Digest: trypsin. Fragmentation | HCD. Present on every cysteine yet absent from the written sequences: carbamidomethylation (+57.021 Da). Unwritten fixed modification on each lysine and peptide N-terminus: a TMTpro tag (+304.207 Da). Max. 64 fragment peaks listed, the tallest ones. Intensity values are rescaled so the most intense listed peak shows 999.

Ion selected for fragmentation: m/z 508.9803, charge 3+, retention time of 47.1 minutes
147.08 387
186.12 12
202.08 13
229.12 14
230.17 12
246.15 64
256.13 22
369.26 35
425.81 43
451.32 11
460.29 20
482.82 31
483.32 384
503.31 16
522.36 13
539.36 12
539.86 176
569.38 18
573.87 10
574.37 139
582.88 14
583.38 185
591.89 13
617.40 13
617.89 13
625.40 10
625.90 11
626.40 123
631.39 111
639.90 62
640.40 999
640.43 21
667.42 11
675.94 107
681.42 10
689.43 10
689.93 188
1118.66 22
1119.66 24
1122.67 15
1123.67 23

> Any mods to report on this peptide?
No, none.

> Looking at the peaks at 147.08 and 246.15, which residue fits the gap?
For a gap of 99.07, the match is valine (V), with residue mass 99.07.

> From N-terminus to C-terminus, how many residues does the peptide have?
Its length is 8 residues.

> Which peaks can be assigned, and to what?
- 147.08: y1 +Q
- 246.15: y2 +V
- 369.26: b1++ +K
- 425.81: b2++ +L
- 483.32: b3++ +D
- 539.86: b4++ +L
- 583.38: b5++ +S
- 640.40: b6++ +N
- 689.93: b7++ +V
- 229.12: y2-NH3
- 574.37: b5-H2O++
- 631.39: b6-H2O++
- 681.42: b7-NH3++
- 503.31: prec-NH3+++
- 202.08: internal SN

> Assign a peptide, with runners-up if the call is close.
1. KLDLSNVQ | 99%

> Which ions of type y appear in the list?
y1 and y2.

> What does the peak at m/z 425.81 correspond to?
Assignment for m/z 425.81: b2++, i.e. the first 2 residues (KL), charge 2+.